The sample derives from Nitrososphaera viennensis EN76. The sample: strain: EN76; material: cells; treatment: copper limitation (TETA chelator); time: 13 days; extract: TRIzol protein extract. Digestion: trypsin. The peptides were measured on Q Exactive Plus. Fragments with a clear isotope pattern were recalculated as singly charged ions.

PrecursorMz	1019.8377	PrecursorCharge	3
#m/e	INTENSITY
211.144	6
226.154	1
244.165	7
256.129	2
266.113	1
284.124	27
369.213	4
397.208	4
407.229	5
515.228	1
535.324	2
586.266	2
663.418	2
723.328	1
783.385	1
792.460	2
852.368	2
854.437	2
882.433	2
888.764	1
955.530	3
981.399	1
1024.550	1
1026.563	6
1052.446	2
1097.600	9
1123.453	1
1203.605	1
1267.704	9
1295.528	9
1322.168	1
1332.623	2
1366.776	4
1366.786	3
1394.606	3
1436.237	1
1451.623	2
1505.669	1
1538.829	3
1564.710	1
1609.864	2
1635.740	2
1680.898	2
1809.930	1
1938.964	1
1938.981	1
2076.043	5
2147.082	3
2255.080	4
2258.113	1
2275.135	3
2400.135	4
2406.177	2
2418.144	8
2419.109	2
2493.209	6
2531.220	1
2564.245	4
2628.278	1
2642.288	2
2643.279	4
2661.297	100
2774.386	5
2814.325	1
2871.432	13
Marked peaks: int PL = 211.14; y2-H2O = 226.15; y2 = 244.17; a3 = 256.13; b3-H2O = 266.11; b3 = 284.12; a4 = 369.21; b4 = 397.21; y3 = 407.23; int PASMQ = 515.23; y4 = 535.32; int PASMQA = 586.27; y5 = 663.42; y6 = 792.46; y7 = 955.53; y8 = 1026.56; y9 = 1097.60; y11 = 1267.70; y12 = 1366.78; y14 = 1538.83; y15 = 1609.86; y16 = 1680.90; y17 = 1809.93; y18 = 1938.98; y19 = 2076.04; y20 = 2147.08; y21-NH3 = 2258.11; y21 = 2275.14; y22 = 2406.18; y23 = 2493.21; y24 = 2564.25; y25-H2O = 2643.28; y25 = 2661.30; y26 = 2774.39; b27 = 2814.33; y27 = 2871.43
Putative peptide: DAPLPASMQAHEEAAGDVGLAAYEKKYPK 0.99
Mods: none; Formula: C135H209N35O44S; Share of listed intensity explained: 79%; Backbone bonds with an ion: 24 of 28; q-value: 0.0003; Protein match: Uncharacterized protein (NVIE_010650, A0A060HNZ6); Protein positions: 72-100; Precursor neutral mass: 3056.491 Da